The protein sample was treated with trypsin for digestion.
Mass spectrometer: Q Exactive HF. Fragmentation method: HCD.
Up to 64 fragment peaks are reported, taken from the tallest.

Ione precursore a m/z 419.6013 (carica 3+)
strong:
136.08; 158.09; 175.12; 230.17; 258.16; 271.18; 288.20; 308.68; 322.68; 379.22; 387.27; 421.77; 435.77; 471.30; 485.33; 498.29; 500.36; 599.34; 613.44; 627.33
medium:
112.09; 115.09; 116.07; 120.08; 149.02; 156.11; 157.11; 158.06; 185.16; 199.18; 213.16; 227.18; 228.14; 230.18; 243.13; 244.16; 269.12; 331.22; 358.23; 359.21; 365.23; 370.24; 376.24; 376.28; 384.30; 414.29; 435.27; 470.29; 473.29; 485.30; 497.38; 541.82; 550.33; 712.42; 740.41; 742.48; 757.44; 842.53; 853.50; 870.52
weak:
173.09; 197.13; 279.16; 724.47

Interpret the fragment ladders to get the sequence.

The precursor sits at m/z 419.6013 with charge 3+, so the neutral mass is 1255.782 Da.

The y series is read from the C-terminus and starts from water plus a proton (19.018):
y1 175.12: +156.10 = R
y2 288.20: +113.08 = L/I
y3 387.27: +99.07 = V
y4 500.36: +113.09 = L/I
y5 613.44: +113.08 = L/I
y6 742.48: +129.04 = E
Remainder from the last y ion to MH+: 514.31 = a gap, perhaps E + R, or V + W, after taking off the terminal +229.16

b ions, from the N-terminus, starting at a proton (1.007):
b1 359.21: +358.20 = E with the terminal +229.16
b ion 757.44: +398.23 = an unresolved gap
b ion 870.52: +113.08 = L/I
From the final b ion to the whole peptide (MH+ minus water): 368.26 = an unresolved gap

b 359.21 plus y 742.48 differs from the neutral mass plus two protons by 156.11 = R

The matched peptide is (+229.16)-ERELIVLR, calculated mass 1255.782 Da. The steps do not tell L from I, so the letters chosen there are not shown by the ladders.

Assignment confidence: 99%
Explained peaks: imm R-NH3 = 112.09, y1-H2O = 157.11, y1-NH3 = 158.09, y1 = 175.12, internal IV-CO = 185.16, internal LI-CO = 199.18, internal IV = 213.16, internal LI = 227.18, cleaved tag = 230.17, internal EL = 243.13, b2++ = 258.16, y2-NH3 = 271.18, y2 = 288.20, b3++ = 322.68, a1 = 331.22, b1 = 359.21, y3-NH3 = 370.24, b4++ = 379.22, y3 = 387.27, b5++ = 435.77, b6++ = 485.30, b2-NH3 = 498.29, y4 = 500.36, y5 = 613.44, b3-NH3 = 627.33, y6-H2O = 724.47, b4-NH3 = 740.41, y6 = 742.48, b4 = 757.44, a5 = 842.53, b5-NH3 = 853.50, b5 = 870.52